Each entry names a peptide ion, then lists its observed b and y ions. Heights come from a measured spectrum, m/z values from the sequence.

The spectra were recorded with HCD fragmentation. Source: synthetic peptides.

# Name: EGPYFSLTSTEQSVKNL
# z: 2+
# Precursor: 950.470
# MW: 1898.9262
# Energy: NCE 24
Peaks
187.071|2 <b2>
246.145|16 <y2>
284.124|7 <b3>
374.240|66 <y3>
447.187|15 <b4>
473.308|13 <y4>
560.340|22 <y5>
594.256|34 <b5>
681.288|12 <b6>
688.399|14 <y6>
727.380|3 <y13^2+>
794.372|15 <b7>
817.441|13 <y7>
857.438|44 <y15^2+>
884.923|13 <b16^2+>
895.420|11 <b8>
918.489|18 <y8>
982.452|4 <b9>
1005.521|42 <y9>
1083.499|3 <b10>
1106.569|67 <y10>
1212.542|6 <b11>
1219.653|34 <y11>
1306.685|100 <y12>
1340.600|9 <b12>
1427.633|4 <b13>
1453.753|34 <y13>
1526.701|7 <b14>
1616.817|2 <y14>
//

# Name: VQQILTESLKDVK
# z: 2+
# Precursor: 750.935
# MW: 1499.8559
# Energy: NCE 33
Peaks
147.113|40 <y1>
228.134|100 <b2>
246.181|43 <y2>
356.193|97 <b3>
361.208|17 <y3>
469.277|23 <b4>
489.303|25 <y4>
582.361|5 <b5>
602.387|5 <y5>
628.348|10 <b11^2+>
637.372|8 <y11^2+>
689.419|21 <y6>
701.401|8 <y12^2+>
818.462|21 <y7>
919.509|71 <y8>
1032.594|80 <y9>
1145.678|43 <y10>
1255.689|15 <b11>
1273.736|50 <y11>
//

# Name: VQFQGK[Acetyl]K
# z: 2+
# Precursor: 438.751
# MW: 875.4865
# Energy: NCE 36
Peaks
147.113|29 <y1>
228.134|77 <b2>
317.218|37 <y2>
374.240|100 <y3>
375.203|2 <b3>
502.298|23 <y4>
503.261|10 <b4>
649.367|77 <y5>
777.425|8 <y6>
//

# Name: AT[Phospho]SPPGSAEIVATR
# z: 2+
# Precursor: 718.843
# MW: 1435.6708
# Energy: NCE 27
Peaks
175.119|2 <y1>
347.204|4 <y3>
446.272|2 <y4>
500.775|2 <y10^2+>
549.301|100 <y11^2+>
559.356|1 <y5>
592.817|5 <y12^2+>
688.399|3 <y6>
759.436|4 <y7>
846.468|2 <y8>
903.489|4 <y9>
1000.542|25 <y10>
1097.595|10 <y11>
//

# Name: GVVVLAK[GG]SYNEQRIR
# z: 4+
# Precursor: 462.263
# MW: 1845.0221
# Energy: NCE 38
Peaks
157.097|22 <b2>
175.119|30 <y1>
256.166|13 <b3>
286.685|10 <y4^2+>
288.203|8 <y2>
355.234|2 <b4>
408.228|6 <y6^2+>
460.244|3 <y10^3+>
489.759|15 <y7^2+>
533.275|75 <y8^2+>
572.363|9 <y4>
654.344|42 <y9^2+>
689.863|98 <y10^2+>
701.405|3 <y5>
746.405|100 <y11^2+>
795.939|13 <y12^2+>
815.448|2 <y6>
1065.544|5 <y8>
//

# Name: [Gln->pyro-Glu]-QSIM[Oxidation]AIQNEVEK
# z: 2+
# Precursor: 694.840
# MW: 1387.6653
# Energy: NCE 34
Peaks
147.113|36 <y1>
276.155|19 <y2>
312.155|36 <b3>
375.224|13 <y3>
459.191|100 <b4>
504.266|11 <y4>
530.228|37 <b5>
618.309|26 <y5>
746.368|51 <y6>
859.452|43 <y7>
930.489|46 <y8>
1077.525|8 <y9>
//

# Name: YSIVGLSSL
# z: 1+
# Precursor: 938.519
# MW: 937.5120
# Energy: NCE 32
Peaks
132.102|6 <y1>
219.134|47 <y2>
251.103|97 <b2>
306.166|69 <y3>
364.187|100 <b3>
419.250|12 <y4>
463.255|34 <b4>
476.271|25 <y5>
520.277|47 <b5>
575.340|53 <y6>
633.361|19 <b6>
688.424|6 <y7>
720.393|9 <b7>
//